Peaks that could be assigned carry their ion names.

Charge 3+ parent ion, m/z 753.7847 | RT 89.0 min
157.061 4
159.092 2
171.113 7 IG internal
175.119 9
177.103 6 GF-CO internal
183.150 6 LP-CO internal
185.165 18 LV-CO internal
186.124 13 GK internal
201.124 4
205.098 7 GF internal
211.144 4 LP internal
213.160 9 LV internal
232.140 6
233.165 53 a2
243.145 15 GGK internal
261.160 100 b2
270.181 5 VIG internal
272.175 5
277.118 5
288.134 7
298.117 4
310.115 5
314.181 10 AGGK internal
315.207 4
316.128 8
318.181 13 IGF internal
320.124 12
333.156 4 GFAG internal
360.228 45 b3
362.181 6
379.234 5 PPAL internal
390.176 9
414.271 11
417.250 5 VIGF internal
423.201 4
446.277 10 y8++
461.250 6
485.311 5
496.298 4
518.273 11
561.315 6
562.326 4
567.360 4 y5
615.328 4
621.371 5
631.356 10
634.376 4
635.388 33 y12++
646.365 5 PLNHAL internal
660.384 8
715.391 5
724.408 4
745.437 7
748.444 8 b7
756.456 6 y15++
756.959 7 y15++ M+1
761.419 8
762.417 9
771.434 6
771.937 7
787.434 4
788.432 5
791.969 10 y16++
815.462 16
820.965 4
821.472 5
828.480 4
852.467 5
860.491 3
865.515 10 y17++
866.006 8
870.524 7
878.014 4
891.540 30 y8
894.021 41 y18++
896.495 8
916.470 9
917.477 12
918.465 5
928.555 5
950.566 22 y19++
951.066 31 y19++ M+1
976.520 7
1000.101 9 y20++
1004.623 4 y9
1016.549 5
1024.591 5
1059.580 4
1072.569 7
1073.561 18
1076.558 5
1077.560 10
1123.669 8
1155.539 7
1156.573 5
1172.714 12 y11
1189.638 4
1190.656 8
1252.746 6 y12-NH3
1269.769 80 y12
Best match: FLVIGFAGGKPPALPLNHALVK [99%]
Chemical formula: C110H175N27O24 | Monoisotopic mass: 2258.3303 Da | Precursor error: +0.9 ppm | Bond coverage: 11 of 21 | Source protein: Alcohol dehydrogenase, zinc-binding domain protein (Pden_1389, A1B1U6) | Location: 232-253 | Species: Paracoccus denitrificans | Observed mass: 2258.332 Da

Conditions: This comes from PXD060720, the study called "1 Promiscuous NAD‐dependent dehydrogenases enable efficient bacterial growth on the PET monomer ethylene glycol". organism=Paracoccus denitrificans SD1. The sample: material: cells. Proteolysis was carried out with trypsin. Instrument: Orbitrap Exploris 480; fragmentation: HCD.